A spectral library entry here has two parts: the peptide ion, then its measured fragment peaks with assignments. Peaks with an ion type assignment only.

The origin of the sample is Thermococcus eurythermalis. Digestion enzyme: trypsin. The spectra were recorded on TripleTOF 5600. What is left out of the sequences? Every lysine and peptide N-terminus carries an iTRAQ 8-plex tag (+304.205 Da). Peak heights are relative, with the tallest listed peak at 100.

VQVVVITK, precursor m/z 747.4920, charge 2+
305.211 9 cleaved tag
327.202 4 int QVV
376.282 6 a(1)
404.286 13 b(1)
451.320 9 y(1)
532.333 27 b(2)
552.372 7 y(2)
603.403 5 a(3)
631.401 18 b(3)
665.455 4 y(3)
730.466 13 b(4)
764.513 7 y(4)
829.543 10 b(5)
863.579 4 y(5)
942.615 8 b(6)
962.627 5 y(6)
1043.680 3 b(7)
1090.717 11 y(7)
1493.976 100 prec
Reliability: very high, 99%

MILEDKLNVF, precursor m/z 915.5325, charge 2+
408.253 18 a(1)
436.251 100 b(1)
521.347 16 a(2)
549.334 54 b(2)
660.426 9 int KLN
662.409 28 b(3)
726.440 7 b(7) 2+
790.457 10 int LEDK
791.482 12 b(4)
832.980 22 b(9) 2+
906.483 23 b(5)
906.509 21 prec-H2O 2+
907.045 10 prec-NH3 2+
907.532 13 y(5)-NH3
924.606 9 y(5)
1039.591 12 y(6)
1168.629 9 y(7)
1281.770 16 y(8)
1338.783 18 b(6)
1377.736 9 y(9)-NH3
1394.839 18 y(9)
1565.902 46 b(8)
1665.015 37 b(9)
Reliability: very high, 99%

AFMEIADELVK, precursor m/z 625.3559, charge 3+
102.056 6 E immonium
159.078 6 int AD-CO
187.071 10 int AD
217.084 8 int DE-CO
245.076 15 int DE
305.216 11 cleaved tag
348.265 8 a(1)
376.243 70 b(1)
451.314 53 y(1)
495.312 15 a(2)
523.316 56 b(2)
550.379 28 y(2)
654.364 39 b(3)
663.473 14 y(3)
755.405 9 a(4)
783.396 100 b(4)
868.479 9 a(5)
896.487 20 b(5)
967.519 20 b(6)
978.556 5 y(6)
1082.570 18 b(7)
1211.577 11 b(8)
Reliability: very high, 99%

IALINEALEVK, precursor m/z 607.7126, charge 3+
102.055 5 E immonium
215.139 7 int LE-CO
216.094 4 int NE-CO
226.081 13 int NE-H2O
228.135 6 int IN
243.134 7 int LE
244.091 17 int NE
305.208 17 cleaved tag
315.126 7 int NEA
390.299 14 a(1)
418.297 55 b(1)
451.318 52 y(1)
489.328 83 b(2)
550.383 36 y(2)
574.421 12 a(3)
602.415 100 b(3)
661.416 8 y(3)-H2O
679.422 22 y(3)
715.503 36 b(4)
792.508 14 y(4)
829.541 23 b(5)
958.582 22 b(6)
1029.636 18 b(7)
Reliability: very high, 99%

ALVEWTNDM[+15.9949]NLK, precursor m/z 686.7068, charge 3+
159.092 62 W immonium
305.207 22 cleaved tag
331.117 7 int TND
348.256 12 a(1)
376.249 100 b(1)
377.108 5 int NDM[+15.9949]
451.309 21 y(1)
461.323 8 a(2)
478.160 5 int TNDM[+15.9949]
489.339 74 b(2)
560.409 13 a(3)
564.399 26 y(2)
588.396 16 b(3)
661.417 10 y(3)-NH3
678.439 16 y(3)
689.448 7 a(4)
717.445 51 b(4)
761.476 9 y(4)-CH4SO
875.525 16 a(5)
903.513 13 b(5)
940.494 6 y(5)
986.575 7 b(6)-H2O
Reliability: very high, 99%

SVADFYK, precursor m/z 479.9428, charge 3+
136.076 100 Y immonium
187.073 8 int AD
305.211 10 cleaved tag
364.248 6 a(1)
392.240 72 b(1)
451.313 92 y(1)
463.319 14 a(2)
473.301 23 b(2)-H2O
491.316 39 b(2)
562.348 18 b(3)
614.382 36 y(2)
677.366 92 b(4)
796.437 6 a(5)
824.448 6 b(5)
Reliability: very high, 99%